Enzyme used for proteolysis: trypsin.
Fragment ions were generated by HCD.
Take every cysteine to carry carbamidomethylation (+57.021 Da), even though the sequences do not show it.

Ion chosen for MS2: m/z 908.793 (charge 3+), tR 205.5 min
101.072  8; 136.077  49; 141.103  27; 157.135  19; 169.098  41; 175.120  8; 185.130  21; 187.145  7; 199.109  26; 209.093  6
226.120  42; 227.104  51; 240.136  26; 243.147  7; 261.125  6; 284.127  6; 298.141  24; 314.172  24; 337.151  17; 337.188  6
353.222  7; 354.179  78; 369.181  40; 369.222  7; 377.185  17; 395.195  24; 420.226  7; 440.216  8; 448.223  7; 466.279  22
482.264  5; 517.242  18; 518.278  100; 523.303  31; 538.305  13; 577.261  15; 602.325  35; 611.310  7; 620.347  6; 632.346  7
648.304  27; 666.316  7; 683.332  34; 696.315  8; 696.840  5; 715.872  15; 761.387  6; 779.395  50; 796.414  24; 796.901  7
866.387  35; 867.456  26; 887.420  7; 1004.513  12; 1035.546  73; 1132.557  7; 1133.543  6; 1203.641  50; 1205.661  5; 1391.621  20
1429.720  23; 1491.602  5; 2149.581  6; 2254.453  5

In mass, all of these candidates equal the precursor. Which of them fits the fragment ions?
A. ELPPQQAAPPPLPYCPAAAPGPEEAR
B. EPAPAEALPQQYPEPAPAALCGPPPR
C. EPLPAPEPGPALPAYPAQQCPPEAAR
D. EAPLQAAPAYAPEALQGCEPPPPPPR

Option B, EPAPAEALPQQYPEPAPAALCGPPPR. Matched b and y ion counts: 1 for A, 20 for B, 2 for C and 4 for D.

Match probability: 0.99
Peak annotations:
175.12 y1
369.22 y3
466.28 y4
523.30 y5
683.33 y6
796.41 y7
867.46 y8
1035.55 y10
518.28 y10++
1203.64 y12
602.33 y12++
1429.72 y14
796.90 y15++
227.10 b2
298.14 b3
395.20 b4
666.32 b7
779.40 b8
1004.51 b10
1132.56 b11
209.09 b2-H2O
377.19 b4-H2O
448.22 b5-H2O
577.26 b6-H2O
648.30 b7-H2O
761.39 b8-H2O
199.11 a2
141.10 internal PA-CO
157.14 internal AL-CO
169.10 internal PA
185.13 internal AL
226.12 internal PQ
240.14 internal APA
261.13 internal YP
314.17 internal EAL
337.19 internal PAPA
353.22 internal PAAL
354.18 internal PQQ
369.18 internal APAE
482.26 internal PAEAL
517.24 internal PQQY
101.07 Imm-Q
136.08 Imm-Y